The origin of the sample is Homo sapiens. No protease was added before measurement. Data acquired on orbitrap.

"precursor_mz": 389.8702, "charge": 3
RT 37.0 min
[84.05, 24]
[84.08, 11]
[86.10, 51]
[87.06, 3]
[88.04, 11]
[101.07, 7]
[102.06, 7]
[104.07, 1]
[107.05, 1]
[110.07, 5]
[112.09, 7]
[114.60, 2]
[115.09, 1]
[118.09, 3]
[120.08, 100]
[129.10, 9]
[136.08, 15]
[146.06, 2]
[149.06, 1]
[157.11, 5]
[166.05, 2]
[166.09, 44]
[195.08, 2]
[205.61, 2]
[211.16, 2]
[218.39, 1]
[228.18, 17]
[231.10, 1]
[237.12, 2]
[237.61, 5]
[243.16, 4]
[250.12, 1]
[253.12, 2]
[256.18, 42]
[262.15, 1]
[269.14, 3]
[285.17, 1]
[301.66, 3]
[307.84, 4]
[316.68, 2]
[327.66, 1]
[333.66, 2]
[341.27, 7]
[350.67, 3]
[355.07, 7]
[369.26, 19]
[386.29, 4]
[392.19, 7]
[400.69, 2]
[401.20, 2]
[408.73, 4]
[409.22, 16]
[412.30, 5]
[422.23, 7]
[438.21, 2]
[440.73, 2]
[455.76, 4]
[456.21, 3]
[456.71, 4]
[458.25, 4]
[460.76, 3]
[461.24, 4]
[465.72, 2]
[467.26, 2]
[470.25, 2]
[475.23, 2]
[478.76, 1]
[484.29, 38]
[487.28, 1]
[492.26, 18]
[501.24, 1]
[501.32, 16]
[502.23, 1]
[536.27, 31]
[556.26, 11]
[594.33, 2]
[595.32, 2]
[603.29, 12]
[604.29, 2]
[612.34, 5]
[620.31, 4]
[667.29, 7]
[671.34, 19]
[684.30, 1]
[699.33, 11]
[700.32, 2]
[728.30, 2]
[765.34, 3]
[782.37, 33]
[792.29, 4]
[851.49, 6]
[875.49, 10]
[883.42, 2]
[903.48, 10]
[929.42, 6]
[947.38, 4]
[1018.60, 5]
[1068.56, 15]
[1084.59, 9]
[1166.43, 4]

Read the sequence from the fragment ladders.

Precursor at m/z 389.8702 and 3+, hence neutral mass 1166.589 Da.

Series: y; read from: C-terminus; start: water plus a proton (19.018):
y1 166.09: +147.07 = F
y2 253.12: +87.03 = S
y3 409.22: +156.10 = R
y4 556.26: +147.04 = M(+15.99)
y5 684.30: +128.04 = Q
Gap between the last y ion and the whole peptide (MH+): 483.30 = a gap of unknown composition

b series, read from the N-terminus, starting from a proton (1.007):
b2 256.18: +255.17 = a gap, perhaps R + V
b3 369.26: +113.08 = L/I
b4 484.29: +115.03 = D
b5 612.34: +128.05 = Q

Partial sequence: [255.17 Da]LDQM(ox)RSF. Each L may be isoleucine.

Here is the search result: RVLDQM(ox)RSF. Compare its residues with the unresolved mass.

- RV: calculated 255.170, observed 255.17
Total: 1166.587 Da calculated, 1166.589 Da from the precursor.

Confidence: 0.99
Peak identities: 84.05 imm. Q-NH3 | 86.10 imm. L/I | 88.04 imm. D | 101.07 imm. Q | 112.09 imm. R-NH3 | 120.08 imm. F | 166.09 y1 | 228.18 a2 | 253.12 y2 | 256.18 b2 | 333.66 y5-H2O²⁺ | 341.27 a3 | 369.26 b3 | 392.19 y3-NH3 | 409.22 y3 | 456.71 y7²⁺ | 458.25 b7²⁺ | 467.26 b4-NH3 | 484.29 b4 | 492.26 y4-CH4SO | 556.26 y4 | 594.33 b5-H2O | 595.32 b5-NH3 | 612.34 b5 | 667.29 y5-NH3 | 684.30 y5 | 851.49 b7-CH4SO
Likely also present: RQHNYTEAF (3+), giving 237.12 y2 | 285.17 b2 | 422.23 b3 | 536.27 b4 | 699.33 b5 | 929.42 b7